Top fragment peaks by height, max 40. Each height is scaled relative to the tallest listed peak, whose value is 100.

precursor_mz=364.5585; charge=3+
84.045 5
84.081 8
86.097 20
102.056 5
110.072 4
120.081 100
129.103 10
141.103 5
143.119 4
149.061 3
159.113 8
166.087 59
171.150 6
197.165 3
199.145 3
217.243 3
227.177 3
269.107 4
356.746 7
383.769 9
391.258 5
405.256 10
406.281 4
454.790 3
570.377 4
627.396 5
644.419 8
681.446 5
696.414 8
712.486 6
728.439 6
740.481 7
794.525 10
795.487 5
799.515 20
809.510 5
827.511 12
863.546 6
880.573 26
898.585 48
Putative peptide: VVRSKGLSVF
Probability: 99%
Lower-ranked matches: none in contention
Mods: none | Chemical formula: C50H86N14O13 | Bonds covered: 6 of 9 | Species: Homo sapiens | Precursor neutral mass: 1090.654 Da | Residues whose order the peaks leave open: R3-K5
Assigned peaks: 84.081 imm K-NH3, 86.097 imm L/I, 120.081 imm F, 166.087 y1, 171.150 a2, 199.145 b2, 405.256 b8-H2O++, 454.790 b9-H2O++, 570.377 b5, 627.396 b6, 712.486 a7, 740.481 b7, 799.515 a8, 809.510 b8-H2O, 827.511 b8

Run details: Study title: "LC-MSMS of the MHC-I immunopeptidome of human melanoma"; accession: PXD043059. organism=Homo sapiens. Experimental condition: extract: MHC class I immunoprecipitated peptides. The samples were not digested with a protease. Mass spectrometer: orbitrap.